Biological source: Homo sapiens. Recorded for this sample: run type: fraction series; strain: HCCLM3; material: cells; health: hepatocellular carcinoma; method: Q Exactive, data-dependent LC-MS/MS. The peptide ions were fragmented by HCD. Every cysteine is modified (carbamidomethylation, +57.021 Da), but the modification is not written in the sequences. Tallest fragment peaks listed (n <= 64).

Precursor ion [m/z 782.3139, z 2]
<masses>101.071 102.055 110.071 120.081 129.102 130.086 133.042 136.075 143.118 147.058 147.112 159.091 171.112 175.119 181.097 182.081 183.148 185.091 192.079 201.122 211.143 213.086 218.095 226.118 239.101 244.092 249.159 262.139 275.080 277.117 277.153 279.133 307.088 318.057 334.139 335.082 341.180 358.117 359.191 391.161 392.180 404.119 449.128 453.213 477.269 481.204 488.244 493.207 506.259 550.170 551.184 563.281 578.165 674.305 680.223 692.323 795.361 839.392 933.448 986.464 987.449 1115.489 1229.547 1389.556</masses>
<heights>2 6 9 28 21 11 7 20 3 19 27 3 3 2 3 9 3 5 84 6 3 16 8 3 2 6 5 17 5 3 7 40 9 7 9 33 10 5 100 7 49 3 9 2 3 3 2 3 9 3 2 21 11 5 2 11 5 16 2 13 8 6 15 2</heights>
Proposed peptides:
#1 [Carbamyl]-MCNEFFEGFPDK (very high)
Theoretical neutral mass: 1562.6170 Da; Error: -2.4 ppm; Cleavages seen: 11 of 11; Measured neutral mass: 1562.613 Da; Order not shown by the fragments: none
Peak labels:
- 102.055: immonium E
- 120.081: immonium F
- 129.102: y(1)-H2O+
- 130.086: y(1)-NH3+
- 133.042: immonium C(cam)
- 147.058: a(1)+
- 147.112: y(1)+
- 185.091: int(PD-CO)
- 213.086: int(PD)
- 244.092: int(NE)
- 262.139: y(2)+
- 275.080: int(CN)
- 277.117: int(EF)
- 307.088: a(2)+
- 334.139: int(FEG)
- 335.082: b(2)+
- 341.180: y(3)-H2O+
- 359.191: y(3)+
- 391.161: int(NEF)
- 404.119: int(CNE)
- 449.128: b(3)+
- 481.204: int(FFEG)
- 488.244: y(4)-H2O+
- 506.259: y(4)+
- 550.170: a(4)+
- 563.281: y(5)+
- 578.165: b(4)+
- 674.305: y(6)-H2O+
- 692.323: y(6)+
- 839.392: y(7)+
- 986.464: y(8)+
- 1115.489: y(9)+
- 1229.547: y(10)+
- 1389.556: y(11)+